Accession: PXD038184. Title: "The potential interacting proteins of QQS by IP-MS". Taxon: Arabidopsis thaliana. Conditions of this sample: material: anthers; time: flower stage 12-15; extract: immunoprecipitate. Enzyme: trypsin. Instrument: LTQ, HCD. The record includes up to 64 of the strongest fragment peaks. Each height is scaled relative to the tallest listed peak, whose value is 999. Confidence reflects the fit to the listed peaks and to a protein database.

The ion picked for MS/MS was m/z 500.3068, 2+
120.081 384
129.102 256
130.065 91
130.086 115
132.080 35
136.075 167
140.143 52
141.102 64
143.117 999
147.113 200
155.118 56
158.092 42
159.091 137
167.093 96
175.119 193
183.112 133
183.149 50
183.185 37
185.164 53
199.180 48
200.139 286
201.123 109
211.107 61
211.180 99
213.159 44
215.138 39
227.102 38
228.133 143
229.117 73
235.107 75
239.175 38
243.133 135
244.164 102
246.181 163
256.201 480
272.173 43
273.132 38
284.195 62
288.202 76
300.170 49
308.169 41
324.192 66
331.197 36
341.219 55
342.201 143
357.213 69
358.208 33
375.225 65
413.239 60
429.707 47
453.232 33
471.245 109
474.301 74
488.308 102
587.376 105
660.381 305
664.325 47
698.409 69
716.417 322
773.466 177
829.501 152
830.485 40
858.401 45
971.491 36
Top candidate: [Carbamidomethyl]-LLEVLEVK - 85%; else something unlisted - 15%
PTMs: carbamidomethylation on the N-terminus
Elemental formula: C46H82N10O14
Theoretical neutral mass: 998.6012 Da
Bond coverage: 7 of 7
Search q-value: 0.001
Observed mass: 998.599 Da
Order not shown by the fragments: none
Peak labels: y(1)-H2O 129.102, y(1)-NH3 130.086, a(1) 143.117, y(1) 147.113, y(2) 246.181, a(2) 256.201, b(2) 284.195, internal LEV-H2O 324.192, internal LEV 342.201, y(3)-H2O 357.213, y(3) 375.225, b(3) 413.239, internal EVLE 471.245, y(4) 488.308, y(5) 587.376, y(6)-H2O 698.409, y(6) 716.417, y(7) 829.501